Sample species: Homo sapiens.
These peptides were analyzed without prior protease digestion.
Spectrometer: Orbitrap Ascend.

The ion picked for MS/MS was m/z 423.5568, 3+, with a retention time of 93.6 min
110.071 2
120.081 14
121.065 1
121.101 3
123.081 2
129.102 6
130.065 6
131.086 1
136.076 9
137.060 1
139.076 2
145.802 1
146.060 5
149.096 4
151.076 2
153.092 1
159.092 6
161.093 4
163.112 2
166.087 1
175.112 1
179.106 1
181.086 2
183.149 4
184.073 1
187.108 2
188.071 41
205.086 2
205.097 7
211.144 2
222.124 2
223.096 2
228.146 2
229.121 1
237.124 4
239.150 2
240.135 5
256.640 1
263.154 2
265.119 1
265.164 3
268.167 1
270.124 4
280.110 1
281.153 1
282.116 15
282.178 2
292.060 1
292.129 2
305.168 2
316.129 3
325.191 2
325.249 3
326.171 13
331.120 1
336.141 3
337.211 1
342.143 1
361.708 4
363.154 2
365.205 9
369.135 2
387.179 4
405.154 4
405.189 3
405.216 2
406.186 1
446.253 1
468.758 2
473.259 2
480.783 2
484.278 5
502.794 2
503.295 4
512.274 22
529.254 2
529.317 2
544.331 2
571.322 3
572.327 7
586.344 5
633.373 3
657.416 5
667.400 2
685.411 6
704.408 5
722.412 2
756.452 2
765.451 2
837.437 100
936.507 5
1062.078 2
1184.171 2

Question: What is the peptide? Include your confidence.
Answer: RAHFPLDVQW (0.99)

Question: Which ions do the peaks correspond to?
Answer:
- 110.071: imm(H)
- 120.081: imm(F)
- 159.092: imm(W)
- 183.149: internal PL-CO
- 205.097: y1
- 211.144: internal PL
- 228.146: b2
- 256.640: b4 2+
- 305.168: b5 2+
- 316.129: y2-NH3
- 326.171: internal PLD
- 337.211: a3
- 361.708: b6 2+
- 365.205: b3
- 468.758: b8 2+
- 484.278: a4
- 512.274: b4
- 704.408: b6-H2O
- 722.412: b6
- 837.437: b7
- 936.507: b8

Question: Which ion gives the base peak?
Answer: m/z 837.437 is labelled b7, which refers to the first 7 residues (RAHFPLD), charge 1+.

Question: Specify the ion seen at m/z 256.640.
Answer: The peak at m/z 256.640 belongs to b4 2+, i.e. the first 4 residues (RAHF), charge 2+.

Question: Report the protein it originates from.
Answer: Lysosomal alpha-glucosidase (GAA, P10253), residues 393 to 402.

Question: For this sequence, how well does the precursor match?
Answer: The m/z should be 423.5560 in theory, so the error is +1.9 ppm.